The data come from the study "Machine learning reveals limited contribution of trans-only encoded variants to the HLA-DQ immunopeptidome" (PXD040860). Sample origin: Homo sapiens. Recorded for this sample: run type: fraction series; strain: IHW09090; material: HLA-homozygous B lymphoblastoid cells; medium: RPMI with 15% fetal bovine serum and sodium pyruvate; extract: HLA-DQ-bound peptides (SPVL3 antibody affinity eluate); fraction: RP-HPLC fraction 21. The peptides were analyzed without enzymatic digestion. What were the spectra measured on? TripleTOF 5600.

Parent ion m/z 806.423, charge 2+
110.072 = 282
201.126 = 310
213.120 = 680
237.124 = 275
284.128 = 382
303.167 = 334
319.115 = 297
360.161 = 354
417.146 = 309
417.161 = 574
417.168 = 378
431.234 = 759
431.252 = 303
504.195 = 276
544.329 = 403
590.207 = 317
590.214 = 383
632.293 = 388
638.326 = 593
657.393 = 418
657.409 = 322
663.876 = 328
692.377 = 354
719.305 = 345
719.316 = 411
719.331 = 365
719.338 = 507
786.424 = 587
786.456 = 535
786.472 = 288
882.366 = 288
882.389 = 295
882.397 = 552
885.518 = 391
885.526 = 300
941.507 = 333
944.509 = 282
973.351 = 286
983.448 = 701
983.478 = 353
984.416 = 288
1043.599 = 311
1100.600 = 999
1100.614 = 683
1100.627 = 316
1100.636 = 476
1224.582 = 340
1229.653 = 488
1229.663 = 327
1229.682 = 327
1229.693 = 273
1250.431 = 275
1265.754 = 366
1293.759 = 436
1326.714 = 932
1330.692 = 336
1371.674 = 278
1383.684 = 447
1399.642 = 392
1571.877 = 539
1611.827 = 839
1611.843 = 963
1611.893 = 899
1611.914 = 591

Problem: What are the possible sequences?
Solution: DLGPEGGTVELIQGRA
Conf.: firm, 99%
Also possible: none close

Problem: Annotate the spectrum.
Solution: y4 = 431.234, y5 +I = 544.329, y6 +L = 657.409, y7 +E = 786.456, y8 +V = 885.518, y10 +GT = 1043.599, y11 +G = 1100.600, y12 +E = 1229.653, y13 +P = 1326.714, y14++ +G = 692.377, a2 = 201.126, parent = 1611.843, internal GPE = 284.128

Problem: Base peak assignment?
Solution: The annotation at m/z 1100.600 is y11, which stands for the last 11 residues (GGTVELIQGRA), charge 1+.